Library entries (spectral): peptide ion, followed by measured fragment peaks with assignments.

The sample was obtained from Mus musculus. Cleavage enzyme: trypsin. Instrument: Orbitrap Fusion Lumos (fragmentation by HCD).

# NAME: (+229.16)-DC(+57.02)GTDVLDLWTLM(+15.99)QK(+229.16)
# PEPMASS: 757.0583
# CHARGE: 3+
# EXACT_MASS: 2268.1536
ProductMz|Height|assignment
120.081|3|
122.833|3|
132.081|2|
159.092|24|imm(W)
178.200|4|
180.102|2|
187.144|3|
201.124|3|int(LD-CO)
229.118|3|int(LD)
230.170|12|intact tag
253.097|2|
270.124|2|
308.670|2|
323.147|3|
326.189|3|y3++
328.187|2|int(DVL)
345.198|4|b1
376.276|27|y1
380.661|4|
389.666|3|
439.201|4|
486.325|2|y2-H2O
487.308|9|y2-NH3
503.286|2|
504.335|26|y2
505.229|4|b2
505.319|6|
560.349|3|
562.250|4|b3
570.346|2|
587.372|30|y3-CH4SO
618.403|2|
635.303|2|a4
645.287|2|b4-H2O
651.370|15|y3
663.298|7|b4
666.349|5|
700.456|22|y4-CH4SO
702.838|5|
705.435|2|
760.314|3|b5-H2O
764.455|10|y4
765.417|5|
777.322|2|
778.324|86|b5
801.504|26|y5-CH4SO
836.455|6|
849.398|3|a6
865.502|12|y5
877.393|43|b6
962.482|2|a7
987.583|9|y6-CH4SO
990.477|13|b7
1051.581|4|y6
1064.565|6|
1087.494|3|b8-H2O
1104.502|3|
1105.503|100|b8
1190.593|3|a9
1215.693|2|y8-CH4SO
1218.588|25|b9
1358.647|6|
1376.668|2|
1487.705|2|b11-H2O
Confidence in the match: confident, 99%